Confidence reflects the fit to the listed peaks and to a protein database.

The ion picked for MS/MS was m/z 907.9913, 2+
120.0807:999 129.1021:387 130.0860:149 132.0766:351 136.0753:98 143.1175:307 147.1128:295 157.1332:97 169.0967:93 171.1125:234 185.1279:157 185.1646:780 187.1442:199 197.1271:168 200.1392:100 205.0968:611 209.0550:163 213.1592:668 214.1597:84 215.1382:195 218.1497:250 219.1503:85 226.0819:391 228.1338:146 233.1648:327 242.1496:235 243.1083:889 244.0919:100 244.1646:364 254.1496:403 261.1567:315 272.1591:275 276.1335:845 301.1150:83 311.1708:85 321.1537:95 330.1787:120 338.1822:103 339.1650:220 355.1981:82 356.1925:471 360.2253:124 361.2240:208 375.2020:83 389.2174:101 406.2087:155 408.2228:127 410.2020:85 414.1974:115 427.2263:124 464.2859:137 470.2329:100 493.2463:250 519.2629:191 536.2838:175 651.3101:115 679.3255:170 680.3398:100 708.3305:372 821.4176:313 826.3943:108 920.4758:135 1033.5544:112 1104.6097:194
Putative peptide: NQLNQLALVLGDQFNK
Reliability: 99%
Mods: none | Formula: C80H131N23O25 | Calculated monoisotopic mass: 1813.9686 Da | Error: -0.3 ppm | Explained intensity: 41% | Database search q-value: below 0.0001 | Source protein: Flagellar hook-associated protein 1 (flgK, B4EYN0) | Species: Proteus mirabilis | Order not fixed by the main ion series: N1-Q2, Q5-L6
Peak labels: imm. F 120.0807; y1-H2O 129.1021; y1-NH3 130.0860; y1 147.1128; b2-NH3 226.0819; b2 243.1083; y2 261.1567; internal GDQ 301.1150; b3-H2O 338.1822; b3-NH3 339.1650; b3 356.1925; y3 408.2228; internal LGDQ 414.1974; internal NQLA 427.2263; b4 470.2329; y4-NH3 519.2629; y4 536.2838; y5 651.3101; y6 708.3305; y7 821.4176; y8 920.4758; y9 1033.5544; y10 1104.6097

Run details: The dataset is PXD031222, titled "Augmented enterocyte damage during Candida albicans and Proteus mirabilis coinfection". The study's record names Candida albicans and Proteus mirabilis HI4320. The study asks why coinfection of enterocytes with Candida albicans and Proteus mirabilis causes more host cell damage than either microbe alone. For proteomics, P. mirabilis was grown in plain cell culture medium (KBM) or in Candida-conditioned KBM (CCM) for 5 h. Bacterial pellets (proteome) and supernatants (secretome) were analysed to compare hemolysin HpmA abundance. Digestion of the proteins employed trypsin. Instrument | Q Exactive HF.